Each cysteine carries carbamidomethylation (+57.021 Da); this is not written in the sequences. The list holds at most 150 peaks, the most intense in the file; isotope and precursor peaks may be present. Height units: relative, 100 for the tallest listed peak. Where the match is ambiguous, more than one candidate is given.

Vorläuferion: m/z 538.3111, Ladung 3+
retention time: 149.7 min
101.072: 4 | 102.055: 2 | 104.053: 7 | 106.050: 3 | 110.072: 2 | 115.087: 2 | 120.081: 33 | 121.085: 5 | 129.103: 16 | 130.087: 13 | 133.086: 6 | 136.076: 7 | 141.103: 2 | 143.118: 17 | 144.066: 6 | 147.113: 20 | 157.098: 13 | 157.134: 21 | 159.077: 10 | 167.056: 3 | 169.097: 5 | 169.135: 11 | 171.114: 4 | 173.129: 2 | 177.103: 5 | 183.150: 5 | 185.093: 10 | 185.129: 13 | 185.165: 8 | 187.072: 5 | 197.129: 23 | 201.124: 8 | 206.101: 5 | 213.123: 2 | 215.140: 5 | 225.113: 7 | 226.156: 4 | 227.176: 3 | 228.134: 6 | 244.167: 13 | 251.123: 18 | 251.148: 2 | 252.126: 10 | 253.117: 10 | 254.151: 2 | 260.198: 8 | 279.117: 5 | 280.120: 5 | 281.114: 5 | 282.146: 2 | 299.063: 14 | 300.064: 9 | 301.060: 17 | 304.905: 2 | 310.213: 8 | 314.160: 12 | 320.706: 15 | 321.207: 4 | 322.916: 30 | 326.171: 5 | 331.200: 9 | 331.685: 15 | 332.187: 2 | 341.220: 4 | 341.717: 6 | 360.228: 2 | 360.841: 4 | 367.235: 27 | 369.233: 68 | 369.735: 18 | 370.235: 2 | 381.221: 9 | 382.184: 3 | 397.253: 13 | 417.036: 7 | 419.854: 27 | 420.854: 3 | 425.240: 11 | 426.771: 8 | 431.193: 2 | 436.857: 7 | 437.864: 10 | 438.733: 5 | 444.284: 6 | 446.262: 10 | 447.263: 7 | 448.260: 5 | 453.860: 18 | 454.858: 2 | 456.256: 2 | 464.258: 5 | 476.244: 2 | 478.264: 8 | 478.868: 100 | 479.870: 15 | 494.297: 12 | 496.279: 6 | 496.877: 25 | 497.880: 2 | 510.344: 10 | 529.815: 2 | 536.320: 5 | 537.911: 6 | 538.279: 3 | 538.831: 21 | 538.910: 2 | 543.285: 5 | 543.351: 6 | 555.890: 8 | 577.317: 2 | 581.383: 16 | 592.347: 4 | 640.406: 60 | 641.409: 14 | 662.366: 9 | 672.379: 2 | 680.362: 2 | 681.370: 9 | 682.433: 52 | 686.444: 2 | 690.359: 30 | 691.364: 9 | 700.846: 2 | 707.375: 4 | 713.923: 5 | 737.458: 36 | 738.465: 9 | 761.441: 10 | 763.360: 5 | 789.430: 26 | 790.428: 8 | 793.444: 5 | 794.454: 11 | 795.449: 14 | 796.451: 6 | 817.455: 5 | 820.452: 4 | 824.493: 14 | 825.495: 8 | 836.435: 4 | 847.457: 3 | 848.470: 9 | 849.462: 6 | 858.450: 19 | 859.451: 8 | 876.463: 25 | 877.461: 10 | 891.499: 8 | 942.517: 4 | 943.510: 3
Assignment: DALRSFVSPPVLSPK, probability 99%
Formula: C74H121N19O21 | Monoisotopic mass: 1611.8984 Da | From protein: N-alpha-acetyltransferase 35, NatC auxiliary subunit (NAA35, Q5VZE5) | Residues: 394-408 | Neutral mass: 1611.911 Da | Order not shown by the fragments: D1-A2, L3-R4
What each peak is:
m/z 147.113: y1
m/z 244.167: y2
m/z 331.200: y3
m/z 444.284: y4
m/z 543.351: y5
m/z 640.406: y6
m/z 320.706: y6^2
m/z 737.458: y7
m/z 369.233: y7^2
m/z 824.493: y8
m/z 713.923: y13^2
m/z 187.072: b2
m/z 456.256: b4
m/z 543.285: b5
m/z 690.359: b6
m/z 789.430: b7
m/z 876.463: b8
m/z 438.733: b8^2
m/z 129.103: y1-H2O
m/z 130.087: y1-NH3
m/z 226.156: y2-H2O
m/z 157.098: y3-H2O^2
m/z 360.228: y7-H2O^2
m/z 282.146: b3-H2O
m/z 858.450: b8-H2O
m/z 159.077: a2
m/z 662.366: a6
m/z 848.470: a8
m/z 310.213: int PVL
m/z 494.297: int PPVLS
m/z 120.081: imm F
m/z 121.085: imm F isotope
m/z 321.207: y6^2 isotope
m/z 369.735: y7^2 isotope
m/z 370.235: y7^2 2nd isotope
m/z 641.409: y6 isotope
m/z 691.364: b6 isotope
m/z 738.465: y7 isotope
m/z 790.428: b7 isotope
m/z 825.495: y8 isotope
m/z 859.451: b8-H2O isotope
m/z 877.461: b8 isotope

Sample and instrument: Organism of origin: Homo sapiens. Sample conditions: material: colorectal tissue, microdissected cells (FFPE); clinical group: cancer. The sample was digested using trypsin. Fragmentation: HCD.